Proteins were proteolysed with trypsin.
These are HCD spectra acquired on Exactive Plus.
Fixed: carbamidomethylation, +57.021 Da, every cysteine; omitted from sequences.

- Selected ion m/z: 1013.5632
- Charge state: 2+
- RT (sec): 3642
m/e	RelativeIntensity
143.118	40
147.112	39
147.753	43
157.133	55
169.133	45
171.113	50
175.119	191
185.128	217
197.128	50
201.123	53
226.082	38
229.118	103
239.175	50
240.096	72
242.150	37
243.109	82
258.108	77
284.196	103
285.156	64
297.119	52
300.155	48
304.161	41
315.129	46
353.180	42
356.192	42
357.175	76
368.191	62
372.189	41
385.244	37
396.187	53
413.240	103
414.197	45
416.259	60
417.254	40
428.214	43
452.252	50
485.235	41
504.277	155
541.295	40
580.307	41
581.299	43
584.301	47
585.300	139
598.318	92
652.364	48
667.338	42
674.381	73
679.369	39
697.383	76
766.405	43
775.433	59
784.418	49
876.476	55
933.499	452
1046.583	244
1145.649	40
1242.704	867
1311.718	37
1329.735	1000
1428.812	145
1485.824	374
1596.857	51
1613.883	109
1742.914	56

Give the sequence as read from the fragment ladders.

The precursor appears at m/z 1013.5632 with charge 2+; its neutral mass is 2025.112 Da.

Starting from water plus a proton (19.018), the y series reads from the C-terminus:
y1 175.119: +156.101 = R
y2 304.161: +129.042 = E
y4 504.277: +200.116 = possibly L/I + S, or T + V (order not shown)
y6 674.381: +170.104 = possibly A + V, or G + L/I (order not shown)
y7 775.433: +101.052 = T
y8 876.476: +101.043 = T
y9 933.499: +57.023 = G
y10 1046.583: +113.084 = L/I
y11 1145.649: +99.066 = V
y12 1242.704: +97.055 = P
y13 1329.735: +87.031 = S
y14 1428.812: +99.077 = V
y15 1485.824: +57.012 = G
y16 1613.883: +128.059 = Q
y17 1742.914: +129.031 = E
From the last y ion up to MH+: 283.21 = residues left unassigned

From a start of one proton (1.007), the b ions read from the N-terminal end:
b2 185.128: +184.121 = possibly A + L/I (order not shown)
b3 284.196: +99.068 = V
b4 413.240: +129.044 = E
b5 541.295: +128.055 = Q
b6 598.318: +57.023 = G
b7 697.383: +99.065 = V
b8 784.418: +87.035 = S

Together the steps give {184.121}VEQGVSPVLGTT{170.104}{200.116}ER, with each open stretch written as its mass. Read L as L or I.

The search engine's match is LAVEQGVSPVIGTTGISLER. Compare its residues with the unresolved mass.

184.121 = LA (calculated 184.121)
170.104 = GI (calculated 170.106)
200.116 = SL (calculated 200.116)
The peptide's calculated mass is 2025.111 Da.

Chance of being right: 99%
Fragment annotation:
| m/z | ion |
|---|---|
| 143.118 | AV-CO internal |
| 157.133 | a2 |
| 169.133 | PV-CO internal |
| 171.113 | AV internal |
| 175.119 | y1 |
| 185.128 | b2 |
| 197.128 | PV internal |
| 201.123 | IS internal |
| 229.118 | VE internal |
| 240.096 | EQ-H2O internal |
| 258.108 | EQ internal |
| 284.196 | b3 |
| 285.156 | QGV internal |
| 297.119 | EQG-H2O internal |
| 300.155 | AVE internal |
| 304.161 | y2 |
| 315.129 | EQG internal |
| 357.175 | VEQ internal |
| 372.189 | QGVS internal |
| 385.244 | a4 |
| 413.240 | b4 |
| 414.197 | VEQG internal |
| 428.214 | AVEQ internal |
| 504.277 | y4 |
| 541.295 | b5 |
| 580.307 | b6-H2O |
| 598.318 | b6 |
| 674.381 | y6 |
| 679.369 | b7-H2O |
| 697.383 | b7 |
| 766.405 | b8-H2O |
| 775.433 | y7 |
| 784.418 | b8 |
| 876.476 | y8 |
| 933.499 | y9 |
| 1046.583 | y10 |
| 1145.649 | y11 |
| 1242.704 | y12 |
| 1311.718 | y13-H2O |
| 1329.735 | y13 |
| 1428.812 | y14 |
| 1485.824 | y15 |
| 1596.857 | y16-NH3 |
| 1613.883 | y16 |
| 1742.914 | y17 |